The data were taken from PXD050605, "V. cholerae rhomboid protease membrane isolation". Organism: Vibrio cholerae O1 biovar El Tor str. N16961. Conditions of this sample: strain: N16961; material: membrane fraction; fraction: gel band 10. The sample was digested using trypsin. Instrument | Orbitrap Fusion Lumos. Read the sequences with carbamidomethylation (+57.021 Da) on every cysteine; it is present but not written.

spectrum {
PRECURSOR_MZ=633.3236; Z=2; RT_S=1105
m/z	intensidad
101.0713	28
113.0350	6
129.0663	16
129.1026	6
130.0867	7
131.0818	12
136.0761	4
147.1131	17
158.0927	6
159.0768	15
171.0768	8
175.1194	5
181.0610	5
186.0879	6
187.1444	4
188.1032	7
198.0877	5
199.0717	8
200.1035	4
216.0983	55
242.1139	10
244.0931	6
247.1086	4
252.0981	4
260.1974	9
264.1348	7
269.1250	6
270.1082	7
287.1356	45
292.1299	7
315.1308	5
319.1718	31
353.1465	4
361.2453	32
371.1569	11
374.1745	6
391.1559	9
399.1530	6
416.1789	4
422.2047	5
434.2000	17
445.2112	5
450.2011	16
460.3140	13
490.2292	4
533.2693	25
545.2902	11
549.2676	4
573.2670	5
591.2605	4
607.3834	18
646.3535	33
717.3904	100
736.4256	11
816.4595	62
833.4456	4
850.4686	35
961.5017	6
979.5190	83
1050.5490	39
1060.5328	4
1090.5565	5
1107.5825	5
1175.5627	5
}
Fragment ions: y1 +R at 175.1194, y3 +SG at 319.1718, y4 +D at 434.2000, y5 +V at 533.2693, y6 +L at 646.3535, y7 +A at 717.3904, y8 +V at 816.4595, y9 +Y at 979.5190, y10 +Q at 1107.5825, b2 +SA at 159.0768, b3 +Q at 287.1356, b4 +Y at 450.2011, b5 +V at 549.2676, y1-NH3 at 158.0927, y10-NH3 at 1090.5565, y10-H2O++ at 545.2902, b3-H2O at 269.1250, b3-NH3 at 270.1082, a2 at 131.0818, a4 at 422.2047, int(AQ) at 200.1035, int(QY-CO) at 264.1348, int(QY) at 292.1299, Q immonium at 101.0713, Y immonium at 136.0761
Best match: SAQYVALVDSGR (prob. 90%)
Modifications: none
Formula: C54H88N16O19
Calculated mass: 1264.6412 Da
Error: -6.7 ppm
Explained intensity: 57%
Bond coverage: 9 of 11
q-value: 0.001
Protein: Lipoprotein, putative (VC_2298, Q9KPR8)
Location: 67-78
Stretches of unproven order: S1-A2, S10-G11
Likely interfering peptide: TNAENEFVTIK, charge 2, m/z 633.32; its peaks: y1 at 147.1131, b2 at 216.0983, y2 at 260.1974, y3 at 361.2453, b4 at 416.1789, y4 at 460.3140, y5 at 607.3834, y6 at 736.4256, y7 at 850.4686, y9 at 1050.5490